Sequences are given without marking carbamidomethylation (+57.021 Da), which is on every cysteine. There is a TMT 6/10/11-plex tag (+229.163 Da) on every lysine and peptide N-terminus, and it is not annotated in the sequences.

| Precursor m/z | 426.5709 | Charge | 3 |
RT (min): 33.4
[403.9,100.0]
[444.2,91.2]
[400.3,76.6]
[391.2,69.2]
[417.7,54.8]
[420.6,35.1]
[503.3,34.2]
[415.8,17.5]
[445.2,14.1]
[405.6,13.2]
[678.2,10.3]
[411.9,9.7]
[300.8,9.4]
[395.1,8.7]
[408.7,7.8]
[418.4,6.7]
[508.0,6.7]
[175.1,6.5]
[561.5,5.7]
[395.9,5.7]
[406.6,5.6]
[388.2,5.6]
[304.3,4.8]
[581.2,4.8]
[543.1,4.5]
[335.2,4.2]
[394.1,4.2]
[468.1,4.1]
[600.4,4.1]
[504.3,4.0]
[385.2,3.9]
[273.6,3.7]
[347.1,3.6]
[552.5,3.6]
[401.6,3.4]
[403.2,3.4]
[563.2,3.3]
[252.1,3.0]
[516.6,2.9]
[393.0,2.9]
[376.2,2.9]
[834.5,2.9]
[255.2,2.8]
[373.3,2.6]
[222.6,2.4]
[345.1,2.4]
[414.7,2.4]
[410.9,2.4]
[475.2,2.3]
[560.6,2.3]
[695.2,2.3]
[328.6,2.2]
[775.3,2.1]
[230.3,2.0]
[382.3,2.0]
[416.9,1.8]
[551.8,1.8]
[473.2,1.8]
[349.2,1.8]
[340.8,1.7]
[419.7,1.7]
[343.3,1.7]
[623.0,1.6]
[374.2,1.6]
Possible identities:
#1 LCPPHPTAR (confident, 99%)
Calculated mass: 1276.6913 Da; Precursor mass error: -0.3 ppm; Bond coverage: 6 of 8; Source protein: Alpha-tubulin N-acetyltransferase 1 (Atat1, Q8K341); Position in protein: 297-305; Order taken from the database: L1-C2, T7-A8
What each peak is:
- y4, 444.2
- b5 2+, 417.7
- precursor-H2O 3+, 420.6
- b2, 503.3
- y4 isotope, 445.2
- y6, 678.2
- b3 2+, 300.8
- y1, 175.1
- y7 2+, 388.2
- y5, 581.2
- b3, 600.4
- b2 isotope, 504.3
- y3, 347.1
- b5, 834.5
- y4 2+, 222.6
- a2, 475.2
- y7, 775.3

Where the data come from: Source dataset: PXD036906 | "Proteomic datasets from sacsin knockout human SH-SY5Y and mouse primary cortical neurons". Derived from Mus musculus. Enzyme: trypsin. How were the ions fragmented? By CID. Fragments were measured at unit resolution, so match them within 0.5 m/z.